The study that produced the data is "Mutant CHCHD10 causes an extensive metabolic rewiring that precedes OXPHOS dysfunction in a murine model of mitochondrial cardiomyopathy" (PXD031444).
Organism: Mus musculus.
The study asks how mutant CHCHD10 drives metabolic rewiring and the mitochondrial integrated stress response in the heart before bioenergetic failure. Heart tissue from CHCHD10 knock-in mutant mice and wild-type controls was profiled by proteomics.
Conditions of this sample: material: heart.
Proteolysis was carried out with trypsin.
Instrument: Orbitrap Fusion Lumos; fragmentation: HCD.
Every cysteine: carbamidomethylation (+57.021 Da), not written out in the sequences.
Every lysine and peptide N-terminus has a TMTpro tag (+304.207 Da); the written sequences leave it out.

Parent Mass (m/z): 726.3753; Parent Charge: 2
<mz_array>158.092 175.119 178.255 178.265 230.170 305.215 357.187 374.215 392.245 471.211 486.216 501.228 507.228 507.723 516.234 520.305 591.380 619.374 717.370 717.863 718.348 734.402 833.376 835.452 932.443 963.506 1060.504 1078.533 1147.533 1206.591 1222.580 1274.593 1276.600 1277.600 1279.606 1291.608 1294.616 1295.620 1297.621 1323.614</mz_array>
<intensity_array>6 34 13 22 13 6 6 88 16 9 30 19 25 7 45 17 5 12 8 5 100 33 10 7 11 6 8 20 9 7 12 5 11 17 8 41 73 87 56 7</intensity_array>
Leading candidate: SQVDTQDQAR
Match confidence: confident, 99%
PTMs: only the fixed ones | Formula: C52[13C]7H99N17[15N]2O23 | Calculated monoisotopic mass: 1450.7337 Da | Mass error: +1.6 ppm | Explained intensity: 44% | Cleavages seen: 9 of 9 | From protein: Probable arginine--tRNA ligase, mitochondrial (Rars2, Q3U186) | Protein's organism: Mus musculus | Stretches of unproven order: none
Peak annotations: [(718.348, "y6"), (374.215, "y3"), (175.119, "y1"), (734.402, "b4"), (1078.533, "b7"), (520.305, "b2"), (392.245, "b1"), (619.374, "b3"), (932.443, "y8"), (833.376, "y7"), (1060.504, "y9"), (717.370, "parent-H2O++"), (835.452, "b5"), (1206.591, "b8"), (963.506, "b6"), (305.215, "intact tag"), (357.187, "y3-NH3"), (158.092, "y1-NH3"), (717.863, "parent-NH3++"), (591.380, "a3")]